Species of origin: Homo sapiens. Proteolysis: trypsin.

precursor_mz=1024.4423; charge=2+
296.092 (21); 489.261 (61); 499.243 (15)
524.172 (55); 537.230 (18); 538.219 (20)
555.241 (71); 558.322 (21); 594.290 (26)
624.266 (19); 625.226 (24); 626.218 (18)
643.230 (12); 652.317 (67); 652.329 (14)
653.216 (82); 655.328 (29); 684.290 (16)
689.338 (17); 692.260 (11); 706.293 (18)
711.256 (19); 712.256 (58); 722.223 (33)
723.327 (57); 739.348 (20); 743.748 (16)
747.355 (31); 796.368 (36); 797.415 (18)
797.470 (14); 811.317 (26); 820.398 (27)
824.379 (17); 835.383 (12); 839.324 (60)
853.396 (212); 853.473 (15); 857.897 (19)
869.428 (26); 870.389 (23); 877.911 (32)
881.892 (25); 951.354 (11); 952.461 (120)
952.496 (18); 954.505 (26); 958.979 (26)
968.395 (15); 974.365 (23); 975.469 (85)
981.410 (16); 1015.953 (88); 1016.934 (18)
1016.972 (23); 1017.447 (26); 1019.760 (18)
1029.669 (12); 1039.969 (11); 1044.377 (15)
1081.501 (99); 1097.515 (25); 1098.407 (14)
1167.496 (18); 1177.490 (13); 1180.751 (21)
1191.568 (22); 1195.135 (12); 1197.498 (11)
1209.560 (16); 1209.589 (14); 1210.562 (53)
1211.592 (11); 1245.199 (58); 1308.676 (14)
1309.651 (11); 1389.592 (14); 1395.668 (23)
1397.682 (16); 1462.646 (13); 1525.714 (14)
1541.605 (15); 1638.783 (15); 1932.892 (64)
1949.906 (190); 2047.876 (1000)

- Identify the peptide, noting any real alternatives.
  S[+79.9663]QDLESVQEVGGSYWQR
Confidence: 99%
Alternatives: none close

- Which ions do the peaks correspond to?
  precursor (2047.876) | y7 (853.396) | y8 (952.461) | y9 (1081.501) | b5 (653.216) | b5-H3PO4 (555.241) | y4 (652.317) | y3 (489.261) | b7 (839.324) | b4 (524.172) | y6 (796.368) | a7 (811.317) | b10-H3PO4 (1097.515) | a5 (625.226) | y12 (1395.668) | y10-H2O (1191.568) | y5 (739.348) | y12-H2O^2 (689.338) | y10 (1209.560) | b14-H2O (1541.605) | b10-H2O (1177.490) | y7-H2O (835.383)

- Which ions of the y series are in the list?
  y3, y4, y5, y6, y7, y8, y9, y10 and y12.

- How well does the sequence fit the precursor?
  Calc. m/z 1024.4415, error +0.8 ppm.